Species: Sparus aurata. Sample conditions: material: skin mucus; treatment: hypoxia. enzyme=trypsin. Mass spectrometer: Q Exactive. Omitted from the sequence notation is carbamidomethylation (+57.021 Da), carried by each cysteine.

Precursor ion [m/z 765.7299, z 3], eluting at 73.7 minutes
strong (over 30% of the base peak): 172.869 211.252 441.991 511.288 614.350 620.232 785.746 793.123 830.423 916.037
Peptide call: KPEGVPNVESSEVITDPEQLK (low)
Precursor neutral mass: 2294.168 Da
Peaks accounted for: 830.423 [y7], 614.350 [y5], 511.288 [b5]